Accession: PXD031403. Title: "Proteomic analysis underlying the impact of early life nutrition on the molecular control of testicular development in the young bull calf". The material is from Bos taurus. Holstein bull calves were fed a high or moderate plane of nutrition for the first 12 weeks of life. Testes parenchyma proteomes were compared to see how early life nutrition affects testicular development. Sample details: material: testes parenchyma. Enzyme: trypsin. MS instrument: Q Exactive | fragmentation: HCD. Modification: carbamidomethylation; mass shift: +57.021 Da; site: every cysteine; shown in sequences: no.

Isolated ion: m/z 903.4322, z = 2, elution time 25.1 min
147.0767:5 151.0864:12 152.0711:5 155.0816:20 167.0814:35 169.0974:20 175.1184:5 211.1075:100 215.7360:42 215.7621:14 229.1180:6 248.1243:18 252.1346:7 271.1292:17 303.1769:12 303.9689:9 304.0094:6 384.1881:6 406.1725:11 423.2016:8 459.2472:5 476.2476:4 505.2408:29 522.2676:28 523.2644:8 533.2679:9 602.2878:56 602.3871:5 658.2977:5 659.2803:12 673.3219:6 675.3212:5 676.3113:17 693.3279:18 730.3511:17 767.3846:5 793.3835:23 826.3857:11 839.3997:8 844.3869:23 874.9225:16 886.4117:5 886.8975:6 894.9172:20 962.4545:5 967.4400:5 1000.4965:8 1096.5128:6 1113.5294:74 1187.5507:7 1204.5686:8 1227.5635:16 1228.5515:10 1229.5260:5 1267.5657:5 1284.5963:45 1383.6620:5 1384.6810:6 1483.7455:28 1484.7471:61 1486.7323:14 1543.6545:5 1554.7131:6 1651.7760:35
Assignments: 1113.5294 -> y_12+; 602.2878 -> y_6+; 1284.5963 -> y_14+; 1651.7760 -> y_18+; 505.2408 -> b_6-NH3+; 522.2676 -> b_6+; 844.3869 -> y_9+; 155.0816 -> b_2+; 894.9172 -> precursor-NH3++; 693.3279 -> b_8+; 676.3113 -> b_8-NH3+; 730.3511 -> y_8+; 1227.5635 -> y_13+; 874.9225 -> y_19++; 303.1769 -> y_3+; 406.1725 -> b_5-NH3+; 826.3857 -> y_18++; 1204.5686 -> b_14+; 423.2016 -> b_5+; 1000.4965 -> y_11+; 252.1346 -> b_3+; 1187.5507 -> b_14-NH3+; 1096.5128 -> y_12-NH3+; 1554.7131 -> y_17+; 673.3219 -> y_7+; 384.1881 -> int(VGNP(ox)); 1383.6620 -> y_15+; 175.1184 -> y_1+; 1267.5657 -> y_14-NH3+; 962.4545 -> b_11+; 675.3212 -> b_8-H2O+
Proposed sequence: GPPGNVGNP(ox)GVNGAP(ox)GEAGR, probability 75%